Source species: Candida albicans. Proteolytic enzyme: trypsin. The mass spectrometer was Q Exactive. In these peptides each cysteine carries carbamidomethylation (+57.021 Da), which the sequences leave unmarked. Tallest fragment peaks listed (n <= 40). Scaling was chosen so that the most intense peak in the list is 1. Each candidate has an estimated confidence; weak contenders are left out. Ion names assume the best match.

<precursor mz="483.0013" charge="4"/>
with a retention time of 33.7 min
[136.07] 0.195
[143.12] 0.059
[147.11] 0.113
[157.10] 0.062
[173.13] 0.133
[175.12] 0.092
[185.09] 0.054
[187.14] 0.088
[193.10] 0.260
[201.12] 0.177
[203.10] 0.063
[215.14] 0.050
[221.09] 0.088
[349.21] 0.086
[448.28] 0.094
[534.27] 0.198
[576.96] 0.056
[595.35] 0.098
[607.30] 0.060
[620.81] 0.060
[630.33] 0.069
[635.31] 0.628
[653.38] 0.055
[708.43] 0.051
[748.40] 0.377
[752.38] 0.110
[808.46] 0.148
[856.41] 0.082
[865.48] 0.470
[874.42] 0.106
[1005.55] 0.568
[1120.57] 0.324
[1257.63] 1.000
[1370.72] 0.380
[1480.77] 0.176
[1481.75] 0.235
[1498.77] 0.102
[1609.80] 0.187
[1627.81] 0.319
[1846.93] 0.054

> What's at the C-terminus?
It is arginine (R).

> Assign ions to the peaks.
173.13: a2; 175.12: y1; 185.09: internal TT-H2O; 201.12: b2; 203.10: internal TT; 576.96: y14+++; 620.81: y10-NH3++; 653.38: y5-NH3; 856.41: y14-NH3++; 1005.55: y8; 1120.57: y9; 1257.63: y10; 1370.72: y11; 1480.77: y12-H2O; 1481.75: y12-NH3; 1498.77: y12; 1609.80: y13-H2O; 1627.81: y13

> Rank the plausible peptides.
VTTEQIHDTSFPIRER, probability 99%

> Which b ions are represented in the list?
b2.